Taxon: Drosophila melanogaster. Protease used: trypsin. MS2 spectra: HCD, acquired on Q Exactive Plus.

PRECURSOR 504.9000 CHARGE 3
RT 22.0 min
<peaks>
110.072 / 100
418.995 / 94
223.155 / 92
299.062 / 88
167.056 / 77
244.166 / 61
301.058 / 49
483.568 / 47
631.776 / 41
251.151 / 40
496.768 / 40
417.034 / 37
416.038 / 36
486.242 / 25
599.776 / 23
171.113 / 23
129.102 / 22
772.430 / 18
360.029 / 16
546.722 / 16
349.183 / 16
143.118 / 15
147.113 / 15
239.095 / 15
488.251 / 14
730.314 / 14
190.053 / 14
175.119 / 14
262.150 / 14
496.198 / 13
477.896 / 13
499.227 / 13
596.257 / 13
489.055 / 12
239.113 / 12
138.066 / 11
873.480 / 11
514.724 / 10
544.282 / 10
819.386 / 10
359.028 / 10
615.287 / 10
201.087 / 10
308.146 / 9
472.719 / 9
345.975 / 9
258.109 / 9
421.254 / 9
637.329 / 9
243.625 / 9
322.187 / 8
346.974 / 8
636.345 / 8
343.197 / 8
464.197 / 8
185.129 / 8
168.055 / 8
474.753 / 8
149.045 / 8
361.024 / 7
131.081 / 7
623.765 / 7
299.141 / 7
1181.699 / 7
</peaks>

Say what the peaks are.
y1 +R 175.119; y2 +S 262.150; y3 +S 349.183; y4 +H 486.242; y4^2 243.625; y5 +E 615.287; y5^2 308.146; y6 +N(deam) 730.314; y8^2 +NM(ox) 496.198; y9^2 +T 546.722; y10^2 +V 596.257; y11^2 +A 631.776; b2 +HI 251.151; b3 +A 322.187; b4 +V 421.254; b6 +TN 636.345; y5-H2O^2 299.141; y8-CH4SO^2 464.197; y9-CH4SO^2 514.724; y11-CH4SO^2 599.776; a2 223.155; prec-CH4SO^3 483.568; prec-NH3^3 499.227; imm. H 110.072

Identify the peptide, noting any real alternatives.
HIAVTNM(ox)N(deam)EHSSR (very strong, 98%)

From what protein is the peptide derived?
Kinesin heavy chain (Khc, P17210), residues 198 to 210 (other genes whose proteins hold it: 1).

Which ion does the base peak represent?
You are looking at imm. H at m/z 110.072, which corresponds to the immonium ion of histidine.

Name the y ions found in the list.
y1, y2, y3, y4, y5, y6, y8, y9, y10 and y11.

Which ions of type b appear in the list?
b2, b3, b4 and b6.